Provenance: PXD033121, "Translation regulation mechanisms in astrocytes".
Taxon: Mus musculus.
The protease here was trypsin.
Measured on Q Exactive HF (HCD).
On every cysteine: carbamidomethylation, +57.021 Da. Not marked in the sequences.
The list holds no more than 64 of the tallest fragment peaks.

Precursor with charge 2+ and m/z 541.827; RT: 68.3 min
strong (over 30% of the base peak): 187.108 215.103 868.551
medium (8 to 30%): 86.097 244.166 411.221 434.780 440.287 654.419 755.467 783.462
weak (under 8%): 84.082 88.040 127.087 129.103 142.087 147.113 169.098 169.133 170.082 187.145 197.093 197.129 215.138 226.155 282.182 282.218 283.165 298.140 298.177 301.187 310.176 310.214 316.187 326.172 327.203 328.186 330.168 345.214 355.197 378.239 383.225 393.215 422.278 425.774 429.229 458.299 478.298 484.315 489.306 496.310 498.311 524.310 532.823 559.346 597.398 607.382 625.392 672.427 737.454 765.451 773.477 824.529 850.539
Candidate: DVLT[Dehydrated]ITLTPK
Reliability: strong, 90%
Close rivals: none
PTMs: dehydration on T4
Formula: C50H87N11O15
Interpreted peaks:
147.113	y1+ +K
244.166	y2+ +P
345.214	y3+ +T
458.299	y4+ +L
559.346	y5+ +T
672.427	y6+ +I
755.467	y7+ +T[Dehydrated]
378.239	y7++
868.551	y8+ +L
434.780	y8++
484.315	y9++ +V
215.103	b2+ +DV
328.186	b3+ +L
411.221	b4+ +T[Dehydrated]
524.310	b5+ +I
129.103	y1-H2O+
226.155	y2-H2O+
327.203	y3-H2O+
440.287	y4-H2O+
654.419	y6-H2O+
737.454	y7-H2O+
850.539	y8-H2O+
425.774	y8-H2O++
197.093	b2-H2O+
310.176	b3-H2O+
393.215	b4-H2O+
88.040	a1+
187.108	a2+
532.823	precursor-H2O++
169.133	internal-LT[Dehydrated]-CO
187.145	internal-IT-CO
197.129	internal-LT[Dehydrated]
215.138	internal-IT
298.177	internal-T[Dehydrated]IT
310.214	internal-LT[Dehydrated]I
316.187	internal-TLT
84.082	Imm-K-NH3
86.097	Imm-L/I